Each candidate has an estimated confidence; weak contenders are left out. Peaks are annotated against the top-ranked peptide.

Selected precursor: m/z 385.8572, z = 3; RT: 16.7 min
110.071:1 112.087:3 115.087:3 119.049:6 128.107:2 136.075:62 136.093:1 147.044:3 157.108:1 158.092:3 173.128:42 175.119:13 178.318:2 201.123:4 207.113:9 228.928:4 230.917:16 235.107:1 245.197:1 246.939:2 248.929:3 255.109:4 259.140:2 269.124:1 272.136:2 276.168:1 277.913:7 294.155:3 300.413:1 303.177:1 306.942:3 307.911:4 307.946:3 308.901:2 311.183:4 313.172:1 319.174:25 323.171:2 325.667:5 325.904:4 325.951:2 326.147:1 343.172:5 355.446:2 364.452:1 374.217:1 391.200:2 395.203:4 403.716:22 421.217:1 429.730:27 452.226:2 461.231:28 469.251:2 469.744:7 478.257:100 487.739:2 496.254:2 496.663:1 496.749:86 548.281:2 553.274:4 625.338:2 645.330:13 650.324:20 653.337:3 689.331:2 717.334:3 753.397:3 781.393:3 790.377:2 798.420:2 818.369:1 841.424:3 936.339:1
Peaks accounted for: y1 +R 175.119; y2 +T 276.168; y4 +GY 496.254; y5 +G 553.274; y6 +P 650.324; y6^2 325.667; y7^2 +R 403.716; y8^2 +D 461.231; y9^2 +A 496.749; b2 +YA 235.107; b7 717.334; y1-18 157.108; y1-17 158.092; y2-17 259.140; y3-18 421.217; y7-17^2 395.203; y8-18^2 452.226; y9-18^2 487.739; a2 207.113; internal-DR 272.136; internal-RPG 311.183; internal-ADR 343.172; imm R-17 112.087; imm Y 136.075
Peptide: YADRPGGYTR
Confidence: secure, 99%
Molecular formula: C50H74N16O16; Calculated mass: 1154.5469 Da; Error: +2.5 ppm; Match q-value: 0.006; Neutral mass: 1154.550 Da; Stretches of unproven order: none

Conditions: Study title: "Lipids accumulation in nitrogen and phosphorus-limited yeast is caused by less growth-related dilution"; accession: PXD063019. Species listed for the study: Yarrowia lipolytica and Rhodotorula toruloides. Conditions of this sample: strain: IFO0880; material: cells; method: label-free data-dependent acquisition, Orbitrap Fusion Lumos. For digestion, trypsin was used. The spectra were recorded with HCD fragmentation.